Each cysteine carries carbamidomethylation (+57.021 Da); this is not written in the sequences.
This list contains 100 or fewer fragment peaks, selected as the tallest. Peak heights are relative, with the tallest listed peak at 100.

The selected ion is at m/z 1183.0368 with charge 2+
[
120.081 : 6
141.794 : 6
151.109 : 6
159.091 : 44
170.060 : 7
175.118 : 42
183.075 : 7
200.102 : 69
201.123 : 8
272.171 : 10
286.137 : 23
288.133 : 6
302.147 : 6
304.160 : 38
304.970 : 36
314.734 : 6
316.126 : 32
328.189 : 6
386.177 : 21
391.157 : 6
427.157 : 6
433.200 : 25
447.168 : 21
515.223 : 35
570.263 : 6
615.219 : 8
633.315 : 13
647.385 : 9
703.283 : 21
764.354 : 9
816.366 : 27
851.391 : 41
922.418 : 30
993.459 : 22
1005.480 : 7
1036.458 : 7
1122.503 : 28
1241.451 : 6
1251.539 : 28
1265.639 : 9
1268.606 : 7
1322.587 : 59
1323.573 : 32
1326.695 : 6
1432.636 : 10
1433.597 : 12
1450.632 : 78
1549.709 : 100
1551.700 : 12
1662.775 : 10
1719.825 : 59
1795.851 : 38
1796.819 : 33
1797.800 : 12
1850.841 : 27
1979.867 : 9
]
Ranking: {"AQWEMGIVQAEEAASMSIEER": "very strong"}
Mods: none | Formula: C99H157N27O36S2 | Matched intensity: 75% | Bond coverage: 18 of 20 | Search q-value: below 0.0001 | Taxon: Mus musculus
Matched peaks: 159.091 (imm. W), 175.118 (y1), 183.075 (b2-NH3), 200.102 (b2), 201.123 (internal-SI), 288.133 (internal-WE-CO), 304.160 (y2), 316.126 (internal-WE), 386.177 (b3), 433.200 (y3), 447.168 (internal-WEM), 515.223 (b4), 633.315 (y5), 703.283 (b6), 764.354 (y6), 816.366 (b7), 851.391 (y7), 922.418 (y8), 993.459 (y9), 1122.503 (y10), 1251.539 (y11), 1322.587 (y12), 1432.636 (y13-H2O), 1433.597 (y13-NH3), 1450.632 (y13), 1549.709 (y14), 1662.775 (y15), 1719.825 (y16), 1850.841 (y17), 1979.867 (y18)

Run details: Sample: Mus musculus. Sample conditions: material: male germ cells; fraction: fraction 1. The peptides result from digestion with trypsin. Data were collected with HCD fragmentation on Q Exactive HF.